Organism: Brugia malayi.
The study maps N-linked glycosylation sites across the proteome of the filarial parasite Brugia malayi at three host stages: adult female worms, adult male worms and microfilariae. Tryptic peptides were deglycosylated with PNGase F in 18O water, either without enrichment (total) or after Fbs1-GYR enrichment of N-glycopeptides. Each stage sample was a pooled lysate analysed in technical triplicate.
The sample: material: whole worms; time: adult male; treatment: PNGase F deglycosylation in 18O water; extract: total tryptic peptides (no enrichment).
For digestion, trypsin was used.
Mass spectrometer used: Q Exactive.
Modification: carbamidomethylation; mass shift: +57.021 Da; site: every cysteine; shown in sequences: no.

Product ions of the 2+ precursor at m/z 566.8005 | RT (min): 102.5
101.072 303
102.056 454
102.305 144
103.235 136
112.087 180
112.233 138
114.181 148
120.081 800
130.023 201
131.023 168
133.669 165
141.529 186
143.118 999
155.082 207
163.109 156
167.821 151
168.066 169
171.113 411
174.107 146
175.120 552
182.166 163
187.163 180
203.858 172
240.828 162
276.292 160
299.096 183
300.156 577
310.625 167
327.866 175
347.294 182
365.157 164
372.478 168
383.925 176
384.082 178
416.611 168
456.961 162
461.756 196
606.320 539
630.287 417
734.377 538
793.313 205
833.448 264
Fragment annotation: 175.120: y(1); 606.320: y(6); 734.377: y(7); 833.448: y(8); 171.113: b(2); 300.156: b(3); 143.118: a(2); 101.072: imm(Q); 102.056: imm(E); 112.087: imm(R-NH3)
Match: LGEVQSGSISR
Estimated probability: 0.99
Mods: none | Formula: C46H81N15O18 | Theoretical neutral mass: 1131.5884 Da | Mass error: -1.7 ppm | Cleavages seen: 5 of 10 | Precursor neutral mass: 1131.586 Da